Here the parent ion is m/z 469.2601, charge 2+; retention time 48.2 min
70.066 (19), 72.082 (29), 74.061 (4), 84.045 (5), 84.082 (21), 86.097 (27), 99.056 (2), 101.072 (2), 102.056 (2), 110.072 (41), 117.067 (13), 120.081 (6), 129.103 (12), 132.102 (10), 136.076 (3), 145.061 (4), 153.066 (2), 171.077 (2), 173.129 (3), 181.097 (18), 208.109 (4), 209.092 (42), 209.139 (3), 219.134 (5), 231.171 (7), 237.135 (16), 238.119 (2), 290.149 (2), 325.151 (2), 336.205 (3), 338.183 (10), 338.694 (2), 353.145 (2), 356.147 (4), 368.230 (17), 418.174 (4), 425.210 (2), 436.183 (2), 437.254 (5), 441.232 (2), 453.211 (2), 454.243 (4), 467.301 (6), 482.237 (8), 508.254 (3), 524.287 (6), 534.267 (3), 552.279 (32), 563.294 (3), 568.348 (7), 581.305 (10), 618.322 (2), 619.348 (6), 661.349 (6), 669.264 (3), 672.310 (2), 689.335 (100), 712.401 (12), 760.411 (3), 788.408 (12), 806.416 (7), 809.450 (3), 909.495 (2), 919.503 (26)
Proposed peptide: QPGSTVHVL
How sure: firm
Competing matches: none in contention
PTMs: none
Precursor mass error: +2.9 ppm
Bonds covered: 7 of 8
Identified fragments: {"y1": 132.102, "y2": 231.171, "y3": 368.230, "y4": 467.301, "y5": 568.348, "y7": 712.401, "y8": 809.450, "b8": 806.416, "b2-H2O": 208.109, "b2-NH3": 209.092, "b4-NH3": 353.145, "b5-H2O": 453.211, "b6-H2O": 552.279, "b7-H2O": 689.335, "b8-H2O": 788.408, "a1": 101.072, "GS-CO internal": 117.067, "GS internal": 145.061, "VH-CO internal": 209.139, "VH internal": 237.135, "VHV internal": 336.205, "TVH internal": 338.183, "TVHV internal": 437.254, "immonium P": 70.066, "immonium V": 72.082, "immonium T": 74.061, "immonium Q-NH3": 84.045, "immonium L/I": 86.097, "immonium H": 110.072}

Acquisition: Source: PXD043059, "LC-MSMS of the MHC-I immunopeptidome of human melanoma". The origin of the sample is Homo sapiens. Conditions of this sample: extract: MHC class I immunoprecipitated peptides. Proteolytic digestion was not part of the sample preparation. Data acquired on orbitrap.